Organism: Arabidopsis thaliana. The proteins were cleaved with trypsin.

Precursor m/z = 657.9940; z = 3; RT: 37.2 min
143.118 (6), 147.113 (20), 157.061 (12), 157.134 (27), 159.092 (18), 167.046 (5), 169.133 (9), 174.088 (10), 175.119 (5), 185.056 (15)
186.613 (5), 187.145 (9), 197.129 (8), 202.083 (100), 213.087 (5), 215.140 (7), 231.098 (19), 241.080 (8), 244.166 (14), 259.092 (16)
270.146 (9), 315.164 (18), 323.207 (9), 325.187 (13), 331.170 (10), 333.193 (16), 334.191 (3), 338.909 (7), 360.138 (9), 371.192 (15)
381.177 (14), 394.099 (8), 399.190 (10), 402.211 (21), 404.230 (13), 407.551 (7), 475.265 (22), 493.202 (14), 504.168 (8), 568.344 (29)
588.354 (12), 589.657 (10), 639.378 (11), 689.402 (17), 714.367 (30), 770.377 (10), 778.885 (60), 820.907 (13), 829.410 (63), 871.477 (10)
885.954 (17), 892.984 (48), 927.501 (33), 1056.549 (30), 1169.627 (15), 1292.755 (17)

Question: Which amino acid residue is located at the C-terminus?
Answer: Lysine, K.

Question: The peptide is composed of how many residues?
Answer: It contains 17 residues.

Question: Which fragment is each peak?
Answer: 147.113 is y1 | 333.193 is y2 | 404.230 is y3 | 475.265 is y4 | 588.354 is y5 | 689.402 is y6 | 927.501 is y8 | 1056.549 is y9 | 1169.627 is y10 | 714.367 is y12(2+) | 778.885 is y13(2+) | 829.410 is y14(2+) | 885.954 is y15(2+) | 202.083 is b2 | 315.164 is b3 | 770.377 is y13-17(2+) | 820.907 is y14-17(2+) | 185.056 is b2-17 | 399.190 is b4-17 | 174.088 is a2 | 187.145 is internal LT-28 | 197.129 is internal LT-18 | 213.087 is internal TE-18 | 215.140 is internal LT | 231.098 is internal TE | 241.080 is internal EE-18 | 259.092 is internal EE | 159.092 is imm W

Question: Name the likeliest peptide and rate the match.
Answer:
* SNLTEEELETHTIAAWK 0.99